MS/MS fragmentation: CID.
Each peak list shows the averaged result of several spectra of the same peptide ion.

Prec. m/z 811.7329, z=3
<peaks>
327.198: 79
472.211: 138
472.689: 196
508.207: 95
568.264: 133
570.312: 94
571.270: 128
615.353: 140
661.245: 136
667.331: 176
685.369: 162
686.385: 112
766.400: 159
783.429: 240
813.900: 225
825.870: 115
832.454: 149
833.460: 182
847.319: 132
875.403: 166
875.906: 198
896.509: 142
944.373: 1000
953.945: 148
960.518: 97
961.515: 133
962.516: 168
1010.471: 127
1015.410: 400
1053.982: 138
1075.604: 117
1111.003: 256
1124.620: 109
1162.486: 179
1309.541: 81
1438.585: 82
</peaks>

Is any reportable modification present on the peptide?
Yes, the peptide is modified: carbamidomethylation on C17 and carbamidomethylation on C20.

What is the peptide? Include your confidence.
VLNSNGVVLVEFFAPWC[Carbamidomethyl]GHC[Carbamidomethyl]K [99%]

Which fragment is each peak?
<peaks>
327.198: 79 b(3)+
472.211: 138 none
472.689: 196 y(7)++
508.207: 95 y(8)++
568.264: 133 b(6)-NH3+
570.312: 94 none
571.270: 128 none
615.353: 140 none
661.245: 136 y(5)+
667.331: 176 b(7)-NH3+
685.369: 162 none
686.385: 112 none
766.400: 159 b(8)-NH3+
783.429: 240 b(8)+
813.900: 225 none
825.870: 115 y(13)++
832.454: 149 none
833.460: 182 none
847.319: 132 y(6)+
875.403: 166 y(14)++
875.906: 198 y(14)++ M+1
896.509: 142 b(9)+
944.373: 1000 y(7)+
953.945: 148 none
960.518: 97 none
961.515: 133 none
962.516: 168 none
1010.471: 127 y(17)++
1015.410: 400 y(8)+
1053.982: 138 y(18)++
1075.604: 117 none
1111.003: 256 y(19)++
1124.620: 109 b(11)+
1162.486: 179 y(9)+
1309.541: 81 y(10)+
1438.585: 82 y(11)+
</peaks>